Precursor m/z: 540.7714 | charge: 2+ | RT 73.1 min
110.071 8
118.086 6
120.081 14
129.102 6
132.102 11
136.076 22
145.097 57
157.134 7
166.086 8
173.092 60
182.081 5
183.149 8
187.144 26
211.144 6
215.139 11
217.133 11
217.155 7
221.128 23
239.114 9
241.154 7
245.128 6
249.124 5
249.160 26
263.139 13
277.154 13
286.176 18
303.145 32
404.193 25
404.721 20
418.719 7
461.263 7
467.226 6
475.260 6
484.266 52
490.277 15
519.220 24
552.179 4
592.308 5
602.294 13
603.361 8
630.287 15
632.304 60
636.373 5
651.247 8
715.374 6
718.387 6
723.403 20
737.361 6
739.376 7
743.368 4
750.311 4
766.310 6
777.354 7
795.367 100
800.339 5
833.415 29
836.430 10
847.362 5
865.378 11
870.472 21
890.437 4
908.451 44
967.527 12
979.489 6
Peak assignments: 110.071 is immonium H, 120.081 is immonium F, 136.076 is immonium Y, 145.097 is a2, 166.086 is y1, 173.092 is b2, 239.114 is internal-TH, 249.160 is internal-IY-CO, 277.154 is internal-IY, 286.176 is b3, 303.145 is y2, 404.193 is y3, 467.226 is internal-LDTH, 519.220 is y4, 632.304 is y5, 777.354 is y6-H2O, 795.367 is y6, 890.437 is y7-H2O, 908.451 is y7, 979.489 is y8
ID: TAIYLDTHF
Estimated confidence: 0.99
PTMs: none; Chemical formula: C51H73N11O15; Monoisotopic mass: 1079.5288 Da; Matched intensity: 53%; Backbone bonds with an ion: 8 of 8; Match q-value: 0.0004

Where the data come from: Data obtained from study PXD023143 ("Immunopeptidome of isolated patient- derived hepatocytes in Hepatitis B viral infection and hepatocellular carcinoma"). This one is from Homo sapiens. Conditions of this sample: extract: HLA-I bound peptides (immunoprecipitation). The spectra come from peptides that were not subjected to protease digestion. Precursors were fragmented using HCD; instrument: Orbitrap Fusion Lumos.